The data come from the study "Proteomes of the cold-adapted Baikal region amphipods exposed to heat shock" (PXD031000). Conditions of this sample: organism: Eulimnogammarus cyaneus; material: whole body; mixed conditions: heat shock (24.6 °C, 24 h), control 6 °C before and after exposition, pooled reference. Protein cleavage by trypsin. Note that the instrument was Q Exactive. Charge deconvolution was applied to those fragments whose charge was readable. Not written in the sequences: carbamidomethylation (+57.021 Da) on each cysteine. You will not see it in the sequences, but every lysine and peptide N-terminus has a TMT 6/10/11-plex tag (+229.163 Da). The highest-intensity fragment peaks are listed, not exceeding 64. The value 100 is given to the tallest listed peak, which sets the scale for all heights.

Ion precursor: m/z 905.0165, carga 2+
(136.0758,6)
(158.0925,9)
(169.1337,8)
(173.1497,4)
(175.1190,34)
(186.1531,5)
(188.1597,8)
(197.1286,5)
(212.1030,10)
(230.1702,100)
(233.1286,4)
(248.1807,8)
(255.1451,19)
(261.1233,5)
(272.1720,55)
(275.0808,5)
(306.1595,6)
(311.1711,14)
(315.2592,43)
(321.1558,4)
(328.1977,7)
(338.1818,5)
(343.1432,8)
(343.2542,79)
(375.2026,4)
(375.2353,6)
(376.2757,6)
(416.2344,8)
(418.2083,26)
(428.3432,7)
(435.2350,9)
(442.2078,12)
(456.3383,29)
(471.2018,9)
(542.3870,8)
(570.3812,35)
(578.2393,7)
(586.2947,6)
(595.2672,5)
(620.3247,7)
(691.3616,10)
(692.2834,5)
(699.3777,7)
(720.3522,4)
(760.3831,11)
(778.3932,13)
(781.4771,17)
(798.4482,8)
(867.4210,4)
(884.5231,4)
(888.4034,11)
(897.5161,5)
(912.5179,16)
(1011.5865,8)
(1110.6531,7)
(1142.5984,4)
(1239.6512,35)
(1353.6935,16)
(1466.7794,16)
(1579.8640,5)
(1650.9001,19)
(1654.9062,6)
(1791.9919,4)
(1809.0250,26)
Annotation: 158.09 y1-NH3, 175.12 y1, 212.10 internal NP, 230.17 whole tag, 255.15 y2-NH3, 272.17 y2, 315.26 a1, 343.14 internal PNM, 343.25 b1, 428.34 a2, 456.34 b2, 542.39 a3, 570.38 b3, 586.29 y5, 620.32 y11(2+), 699.38 y6, 781.48 b5, 798.45 y7, 884.52 a6, 897.52 y8, 912.52 b6, 1011.59 b7, 1110.65 b8, 1142.60 y10, 1239.65 y11, 1353.69 y12, 1466.78 y13, 1809.03 p
Peptide candidates:
1. LINPNMVVLGQEPR - 99%
Molecular formula: C77[13C]4H138N21[15N]O22S
Error: +0.2 ppm
Explained intensity: 69%
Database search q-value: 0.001
Measured neutral mass: 1808.018 Da
Order taken from the database: G10-E12